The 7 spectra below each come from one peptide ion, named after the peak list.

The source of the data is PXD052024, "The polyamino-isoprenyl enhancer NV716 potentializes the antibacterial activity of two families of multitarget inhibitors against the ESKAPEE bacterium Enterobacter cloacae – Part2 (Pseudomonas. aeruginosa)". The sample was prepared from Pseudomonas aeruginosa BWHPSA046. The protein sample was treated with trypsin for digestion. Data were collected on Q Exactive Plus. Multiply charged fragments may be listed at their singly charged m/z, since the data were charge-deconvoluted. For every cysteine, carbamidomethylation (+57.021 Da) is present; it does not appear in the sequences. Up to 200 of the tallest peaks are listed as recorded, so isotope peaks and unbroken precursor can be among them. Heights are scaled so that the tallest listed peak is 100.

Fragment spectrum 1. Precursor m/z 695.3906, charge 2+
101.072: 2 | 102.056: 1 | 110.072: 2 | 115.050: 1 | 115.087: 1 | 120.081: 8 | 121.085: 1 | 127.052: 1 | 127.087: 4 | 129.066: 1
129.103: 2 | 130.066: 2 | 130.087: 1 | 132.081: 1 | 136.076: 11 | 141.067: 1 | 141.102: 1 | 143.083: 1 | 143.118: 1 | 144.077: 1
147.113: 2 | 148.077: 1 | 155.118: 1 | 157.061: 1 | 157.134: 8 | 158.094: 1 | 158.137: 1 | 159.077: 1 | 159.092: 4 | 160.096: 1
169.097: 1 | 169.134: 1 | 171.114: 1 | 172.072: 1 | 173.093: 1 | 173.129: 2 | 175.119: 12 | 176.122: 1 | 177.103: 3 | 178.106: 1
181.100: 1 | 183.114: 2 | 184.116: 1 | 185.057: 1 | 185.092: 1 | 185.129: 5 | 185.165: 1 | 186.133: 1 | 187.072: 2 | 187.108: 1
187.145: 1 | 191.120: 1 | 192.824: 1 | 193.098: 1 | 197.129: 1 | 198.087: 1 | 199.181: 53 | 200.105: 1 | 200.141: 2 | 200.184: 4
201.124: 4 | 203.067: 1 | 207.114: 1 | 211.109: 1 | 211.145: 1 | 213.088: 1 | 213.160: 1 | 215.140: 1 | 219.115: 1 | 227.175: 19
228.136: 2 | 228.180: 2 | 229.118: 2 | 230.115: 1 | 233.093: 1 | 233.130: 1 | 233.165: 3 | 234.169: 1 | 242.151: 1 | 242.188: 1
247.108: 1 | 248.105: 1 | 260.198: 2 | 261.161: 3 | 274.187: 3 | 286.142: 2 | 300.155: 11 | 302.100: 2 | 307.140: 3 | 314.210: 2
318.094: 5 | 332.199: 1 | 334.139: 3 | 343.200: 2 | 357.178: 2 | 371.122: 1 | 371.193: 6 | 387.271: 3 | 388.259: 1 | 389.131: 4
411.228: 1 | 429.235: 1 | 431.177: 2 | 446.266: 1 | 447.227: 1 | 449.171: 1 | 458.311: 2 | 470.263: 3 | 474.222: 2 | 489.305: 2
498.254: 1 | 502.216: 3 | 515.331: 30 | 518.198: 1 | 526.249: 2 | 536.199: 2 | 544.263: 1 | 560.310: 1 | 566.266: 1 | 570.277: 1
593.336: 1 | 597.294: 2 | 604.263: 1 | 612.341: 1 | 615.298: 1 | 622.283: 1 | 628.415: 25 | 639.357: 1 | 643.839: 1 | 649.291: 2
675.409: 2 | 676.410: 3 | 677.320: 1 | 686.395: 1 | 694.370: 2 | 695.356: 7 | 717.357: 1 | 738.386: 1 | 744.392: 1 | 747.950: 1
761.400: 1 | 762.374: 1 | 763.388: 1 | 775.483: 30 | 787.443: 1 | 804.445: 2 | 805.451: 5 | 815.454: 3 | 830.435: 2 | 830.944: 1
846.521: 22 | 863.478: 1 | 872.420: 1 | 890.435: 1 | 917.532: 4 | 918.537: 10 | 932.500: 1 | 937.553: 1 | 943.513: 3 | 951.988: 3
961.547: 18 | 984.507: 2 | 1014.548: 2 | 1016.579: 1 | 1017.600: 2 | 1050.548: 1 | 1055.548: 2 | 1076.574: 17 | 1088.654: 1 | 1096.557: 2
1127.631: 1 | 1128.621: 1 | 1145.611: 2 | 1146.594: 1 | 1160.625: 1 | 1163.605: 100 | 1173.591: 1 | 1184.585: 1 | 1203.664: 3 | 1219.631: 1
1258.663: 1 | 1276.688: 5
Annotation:
- 101.072: internal GA-CO
- 120.081: imm F
- 121.085: imm F isotope
- 129.066: internal GA
- 143.118: internal LG-CO
- 157.134: internal AL-CO
- 158.094: y1-NH3+
- 158.137: internal AL-CO isotope
- 159.077: internal DA-CO
- 171.114: internal LG
- 173.129: internal LS-CO
- 175.119: y1+
- 176.122: y1+ isotope
- 183.114: internal LS-H2O
- 184.116: internal LS-H2O isotope
- 185.057: internal SD-H2O
- 185.129: internal AL
- 185.165: internal LV-CO
- 186.133: internal AL isotope
- 187.072: internal DA
- 191.120: internal AF-CO
- 199.181: a2+
- 200.184: a2+ isotope
- 201.124: internal LS
- 203.067: internal SD
- 213.160: internal LV
- 219.115: internal AF
- 227.175: b2+
- 228.180: b2+ isotope
- 233.165: internal FL-CO
- 234.169: internal FL-CO isotope
- 242.151: internal LGA
- 261.161: internal FL
- 274.187: y2+
- 302.100: internal DDA
- 314.210: b3+
- 318.094: internal SDD
- 332.199: internal AFL
- 334.139: internal DAF
- 387.271: y3+
- 389.131: internal SDDA
- 411.228: b4-H2O+
- 429.235: b4+
- 431.177: internal LSDD
- 447.227: internal DAFL
- 458.311: y4+
- 515.331: y5+
- 526.249: b5-H2O+
- 544.263: b5+
- 597.294: b6-H2O+
- 615.298: b6+
- 628.415: y6+
- 762.374: b7+
- 775.483: y7+
- 846.521: y8+
- 961.547: y9+
- 1076.574: y10+
- 1163.605: y11+
- 1276.688: y12+
Ranked matches:
#1 LLSDDAFLGALVR 99%
Mods: none | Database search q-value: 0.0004 | Observed mass: 1388.767 Da

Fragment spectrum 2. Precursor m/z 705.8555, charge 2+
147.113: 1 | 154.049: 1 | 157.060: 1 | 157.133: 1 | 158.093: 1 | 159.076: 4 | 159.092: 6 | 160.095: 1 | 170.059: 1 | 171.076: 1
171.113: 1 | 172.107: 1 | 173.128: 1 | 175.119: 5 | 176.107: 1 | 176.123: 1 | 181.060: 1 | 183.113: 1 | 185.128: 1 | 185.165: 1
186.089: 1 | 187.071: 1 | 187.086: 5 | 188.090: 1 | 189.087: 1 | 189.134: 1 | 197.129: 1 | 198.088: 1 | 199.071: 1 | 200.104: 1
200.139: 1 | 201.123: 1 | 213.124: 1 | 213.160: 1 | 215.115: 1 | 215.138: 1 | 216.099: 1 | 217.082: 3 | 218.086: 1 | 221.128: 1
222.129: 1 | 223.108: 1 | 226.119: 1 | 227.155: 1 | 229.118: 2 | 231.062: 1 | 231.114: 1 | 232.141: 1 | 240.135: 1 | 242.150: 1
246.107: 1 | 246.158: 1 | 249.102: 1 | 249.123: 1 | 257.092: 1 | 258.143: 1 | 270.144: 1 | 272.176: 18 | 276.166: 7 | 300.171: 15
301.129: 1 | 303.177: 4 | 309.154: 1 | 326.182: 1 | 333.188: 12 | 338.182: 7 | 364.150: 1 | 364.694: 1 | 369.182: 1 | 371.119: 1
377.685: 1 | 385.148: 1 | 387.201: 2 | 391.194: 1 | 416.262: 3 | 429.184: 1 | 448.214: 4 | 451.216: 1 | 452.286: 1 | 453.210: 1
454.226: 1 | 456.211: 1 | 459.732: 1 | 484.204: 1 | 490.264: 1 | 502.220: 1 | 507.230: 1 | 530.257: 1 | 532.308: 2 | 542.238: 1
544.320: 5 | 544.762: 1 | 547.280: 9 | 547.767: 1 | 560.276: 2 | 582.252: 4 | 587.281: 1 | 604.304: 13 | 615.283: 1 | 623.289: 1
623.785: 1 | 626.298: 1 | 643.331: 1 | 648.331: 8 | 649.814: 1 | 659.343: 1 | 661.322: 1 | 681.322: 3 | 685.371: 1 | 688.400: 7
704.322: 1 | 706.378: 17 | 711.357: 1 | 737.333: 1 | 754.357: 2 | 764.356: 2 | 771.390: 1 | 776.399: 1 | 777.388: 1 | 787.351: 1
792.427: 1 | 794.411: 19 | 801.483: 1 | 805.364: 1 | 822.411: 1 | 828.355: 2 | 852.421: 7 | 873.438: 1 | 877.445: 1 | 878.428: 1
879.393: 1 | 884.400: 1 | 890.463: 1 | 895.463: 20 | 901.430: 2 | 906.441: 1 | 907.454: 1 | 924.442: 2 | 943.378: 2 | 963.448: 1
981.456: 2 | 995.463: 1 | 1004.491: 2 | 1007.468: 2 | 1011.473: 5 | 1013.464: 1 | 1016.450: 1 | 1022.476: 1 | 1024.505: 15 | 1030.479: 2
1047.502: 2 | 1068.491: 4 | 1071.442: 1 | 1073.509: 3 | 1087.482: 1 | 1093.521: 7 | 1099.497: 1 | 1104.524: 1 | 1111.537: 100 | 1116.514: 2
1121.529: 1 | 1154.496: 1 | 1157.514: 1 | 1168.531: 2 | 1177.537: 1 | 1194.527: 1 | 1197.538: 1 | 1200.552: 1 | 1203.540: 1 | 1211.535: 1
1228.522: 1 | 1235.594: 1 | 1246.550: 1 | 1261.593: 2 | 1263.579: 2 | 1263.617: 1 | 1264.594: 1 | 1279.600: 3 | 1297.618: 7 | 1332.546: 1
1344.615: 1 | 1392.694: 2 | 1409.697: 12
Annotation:
- 158.093: y1-NH3+
- 159.092: imm W
- 160.095: imm W isotope
- 171.076: internal TS-H2O
- 175.119: y1+
- 176.123: y1+ isotope
- 189.087: internal TS
- 199.071: internal SE-H2O
- 217.082: internal SE
- 218.086: internal SE isotope
- 242.150: internal QI
- 272.176: a2+
- 300.171: b2+
- 303.177: y2+
- 387.201: b3+
- 416.262: y3+
- 544.320: y4+
- 776.399: y6-H2O+
- 777.388: y6-NH3+
- 794.411: y6+
- 877.445: y7-H2O+
- 895.463: y7+
- 1024.505: y8+
- 1093.521: y9-H2O+
- 1111.537: y9+
- 1279.600: y10-H2O+
- 1297.618: y10+
Ranked matches:
#1 IWSETSYQIQR 99%
Mods: none | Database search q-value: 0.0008 | Observed mass: 1409.696 Da

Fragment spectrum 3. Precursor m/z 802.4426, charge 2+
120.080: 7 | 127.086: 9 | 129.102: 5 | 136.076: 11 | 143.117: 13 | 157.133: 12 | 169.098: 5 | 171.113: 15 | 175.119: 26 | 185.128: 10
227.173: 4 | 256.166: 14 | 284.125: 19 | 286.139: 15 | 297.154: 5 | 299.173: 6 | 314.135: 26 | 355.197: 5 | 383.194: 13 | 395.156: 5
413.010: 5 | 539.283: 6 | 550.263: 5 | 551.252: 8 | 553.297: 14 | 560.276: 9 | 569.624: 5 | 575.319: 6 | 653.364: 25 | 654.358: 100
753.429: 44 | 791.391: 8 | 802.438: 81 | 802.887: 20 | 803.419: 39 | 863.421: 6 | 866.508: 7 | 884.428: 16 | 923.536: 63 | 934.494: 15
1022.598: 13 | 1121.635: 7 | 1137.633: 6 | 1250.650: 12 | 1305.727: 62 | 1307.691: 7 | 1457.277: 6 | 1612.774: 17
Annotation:
- 129.102: y1-H2O+
- 143.117: a2+
- 169.098: internal PA
- 171.113: b2+
- 284.125: internal PAD
- 286.139: internal ADV
- 299.173: b3+
- 383.194: internal PADV
- 553.297: internal PADVGI
- 653.364: y15++
- 654.358: y8+
- 753.429: y9+
- 866.508: y10+
- 923.536: y11+
- 1022.598: y12+
- 1137.633: y13+
- 1305.727: y15+
Ranked matches:
#1 GLQPADVGIVPGAAGGPK 90%
Mods: none | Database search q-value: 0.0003 | Observed mass: 1602.871 Da

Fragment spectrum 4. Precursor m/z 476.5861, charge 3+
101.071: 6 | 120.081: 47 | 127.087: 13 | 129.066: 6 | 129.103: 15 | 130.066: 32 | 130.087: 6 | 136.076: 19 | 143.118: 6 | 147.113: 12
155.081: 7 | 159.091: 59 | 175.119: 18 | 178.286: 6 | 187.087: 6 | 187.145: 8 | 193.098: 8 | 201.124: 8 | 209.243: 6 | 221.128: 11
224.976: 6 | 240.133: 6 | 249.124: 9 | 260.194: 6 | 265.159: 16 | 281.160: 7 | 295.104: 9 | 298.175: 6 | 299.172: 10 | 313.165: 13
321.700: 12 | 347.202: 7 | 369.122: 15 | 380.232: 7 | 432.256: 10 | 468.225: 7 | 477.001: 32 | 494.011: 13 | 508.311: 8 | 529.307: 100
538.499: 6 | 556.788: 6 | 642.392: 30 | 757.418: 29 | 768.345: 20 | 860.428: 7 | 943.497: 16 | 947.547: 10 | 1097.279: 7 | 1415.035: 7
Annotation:
- 101.071: a1+
- 129.103: y1-H2O+
- 130.087: y1-NH3+
- 147.113: y1+
- 159.091: imm W
- 265.159: y4++
- 281.160: b3-H2O+
- 299.172: b3+
- 321.700: y5++
- 432.256: y3+
- 468.225: b4-NH3+
- 529.307: y4+
- 642.392: y5+
- 757.418: y6+
- 768.345: b6-H2O+
- 943.497: y7+
Ranked matches:
#1 QAVWWDLPERK 99%
Mods: none | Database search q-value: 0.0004 | Observed mass: 1426.736 Da

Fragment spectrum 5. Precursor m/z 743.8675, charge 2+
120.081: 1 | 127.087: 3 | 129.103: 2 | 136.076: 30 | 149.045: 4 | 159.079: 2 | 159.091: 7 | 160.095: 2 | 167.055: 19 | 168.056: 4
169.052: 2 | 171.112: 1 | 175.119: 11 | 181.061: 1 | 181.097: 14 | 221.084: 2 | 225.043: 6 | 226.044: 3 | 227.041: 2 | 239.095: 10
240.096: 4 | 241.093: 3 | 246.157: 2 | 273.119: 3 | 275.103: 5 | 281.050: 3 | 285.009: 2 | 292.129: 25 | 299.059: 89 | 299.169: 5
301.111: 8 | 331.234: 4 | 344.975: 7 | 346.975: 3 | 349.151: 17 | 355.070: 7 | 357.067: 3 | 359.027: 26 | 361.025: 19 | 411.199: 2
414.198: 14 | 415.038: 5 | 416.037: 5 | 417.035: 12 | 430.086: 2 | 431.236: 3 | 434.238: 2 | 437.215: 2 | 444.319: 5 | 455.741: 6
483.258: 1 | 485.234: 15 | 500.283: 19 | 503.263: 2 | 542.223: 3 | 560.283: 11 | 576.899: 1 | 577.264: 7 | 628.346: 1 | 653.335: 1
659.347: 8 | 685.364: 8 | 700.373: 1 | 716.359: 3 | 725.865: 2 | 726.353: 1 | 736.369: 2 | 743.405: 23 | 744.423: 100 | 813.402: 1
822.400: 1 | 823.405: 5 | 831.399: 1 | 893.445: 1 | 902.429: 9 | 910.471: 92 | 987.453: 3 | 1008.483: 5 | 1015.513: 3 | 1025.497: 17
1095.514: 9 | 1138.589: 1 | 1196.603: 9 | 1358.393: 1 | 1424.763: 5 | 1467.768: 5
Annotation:
- 136.076: imm Y
- 175.119: y1+
- 273.119: y2-NH3+
- 275.103: b2-NH3+
- 292.129: b2+
- 349.151: b3+
- 411.199: internal PQGQ
- 414.198: internal QGLD
- 455.741: y8++
- 483.258: y4-NH3+
- 500.283: y4+
- 577.264: b5+
- 628.346: y5+
- 653.335: y12-H2O++
- 685.364: y6+
- 893.445: y8-NH3+
- 910.471: y8+
- 987.453: b9+
- 1008.483: y9-NH3+
- 1025.497: y9+
- 1138.589: y10+
Ranked matches:
#1 YQGLDPQGQPIDR 99%
Mods: none | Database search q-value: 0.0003 | Observed mass: 1485.720 Da

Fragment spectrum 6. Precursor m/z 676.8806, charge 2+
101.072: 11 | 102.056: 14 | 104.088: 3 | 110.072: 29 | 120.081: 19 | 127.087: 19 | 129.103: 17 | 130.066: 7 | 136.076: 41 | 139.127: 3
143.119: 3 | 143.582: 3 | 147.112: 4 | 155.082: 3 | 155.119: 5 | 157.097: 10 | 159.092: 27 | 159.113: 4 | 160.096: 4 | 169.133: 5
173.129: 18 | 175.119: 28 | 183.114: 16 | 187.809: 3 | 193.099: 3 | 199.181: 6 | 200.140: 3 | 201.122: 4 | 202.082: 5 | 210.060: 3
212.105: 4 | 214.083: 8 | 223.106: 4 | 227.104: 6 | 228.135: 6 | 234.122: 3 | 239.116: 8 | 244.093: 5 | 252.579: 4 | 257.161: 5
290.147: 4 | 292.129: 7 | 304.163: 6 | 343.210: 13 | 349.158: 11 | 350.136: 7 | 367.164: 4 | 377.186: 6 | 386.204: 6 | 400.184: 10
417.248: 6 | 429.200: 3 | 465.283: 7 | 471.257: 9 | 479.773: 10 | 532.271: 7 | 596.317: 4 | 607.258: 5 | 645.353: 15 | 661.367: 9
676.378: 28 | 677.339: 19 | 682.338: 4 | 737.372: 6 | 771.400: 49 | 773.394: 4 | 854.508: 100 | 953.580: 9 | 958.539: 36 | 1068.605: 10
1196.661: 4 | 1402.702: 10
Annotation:
- 102.056: imm E
- 129.103: a2+
- 157.097: b2+
- 175.119: y1+
- 228.135: internal VGA
- 244.093: internal GAD
- 304.163: y2+
- 400.184: b5+
- 417.248: y3+
- 471.257: y4-NH3+
- 854.508: y8+
- 953.580: y9+
- 1068.605: y10+
- 1196.661: y12+
Ranked matches:
#1 GVGADVPVGLALER 98%
Mods: none | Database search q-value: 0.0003 | Observed mass: 1351.747 Da

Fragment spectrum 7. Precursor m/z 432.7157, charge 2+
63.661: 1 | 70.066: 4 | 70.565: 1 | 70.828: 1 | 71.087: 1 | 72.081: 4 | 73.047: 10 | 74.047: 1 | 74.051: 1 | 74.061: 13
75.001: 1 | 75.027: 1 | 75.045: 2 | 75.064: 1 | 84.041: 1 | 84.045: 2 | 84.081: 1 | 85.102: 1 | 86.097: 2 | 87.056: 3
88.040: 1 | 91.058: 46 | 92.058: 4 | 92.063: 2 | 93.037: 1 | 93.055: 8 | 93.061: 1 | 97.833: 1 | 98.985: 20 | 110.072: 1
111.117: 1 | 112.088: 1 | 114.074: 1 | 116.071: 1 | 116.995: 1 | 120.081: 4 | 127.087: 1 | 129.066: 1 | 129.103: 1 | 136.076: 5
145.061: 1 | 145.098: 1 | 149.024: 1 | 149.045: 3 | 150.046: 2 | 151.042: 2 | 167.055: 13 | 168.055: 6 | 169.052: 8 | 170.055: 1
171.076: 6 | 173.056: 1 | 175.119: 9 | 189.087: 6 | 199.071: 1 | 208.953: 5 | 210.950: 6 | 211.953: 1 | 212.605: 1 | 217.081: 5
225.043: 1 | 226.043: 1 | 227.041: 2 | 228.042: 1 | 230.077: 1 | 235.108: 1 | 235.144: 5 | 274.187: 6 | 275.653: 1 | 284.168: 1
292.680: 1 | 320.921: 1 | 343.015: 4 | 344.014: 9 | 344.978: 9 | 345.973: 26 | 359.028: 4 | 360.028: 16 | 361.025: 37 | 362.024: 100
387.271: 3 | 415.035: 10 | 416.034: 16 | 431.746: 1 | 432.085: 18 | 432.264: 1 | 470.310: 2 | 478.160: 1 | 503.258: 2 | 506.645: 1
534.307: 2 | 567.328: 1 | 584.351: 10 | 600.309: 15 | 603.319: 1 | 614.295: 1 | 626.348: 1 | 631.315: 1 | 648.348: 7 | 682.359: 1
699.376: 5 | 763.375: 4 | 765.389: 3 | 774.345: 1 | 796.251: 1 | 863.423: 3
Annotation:
- 72.081: imm V
- 74.061: a1+
- 86.097: imm L/I
- 87.056: imm N
- 88.040: imm D
- 112.088: imm R-NH3
- 175.119: y1+
- 189.087: a2+
- 199.071: b2-H2O+
- 217.081: b2+
- 274.187: y2+
- 387.271: y3+
- 470.310: y4-CH4SO+
- 478.160: b4+
- 534.307: y4+
- 584.351: y5-CH4SO+
- 631.315: y5-NH3+
- 648.348: y5+
- 699.376: y6-CH4SO+
- 763.375: y6+
Ranked matches:
#1 TDNM(ox)IVR 90%
Mods: oxidation on M4 | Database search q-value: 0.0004 | Observed mass: 863.417 Da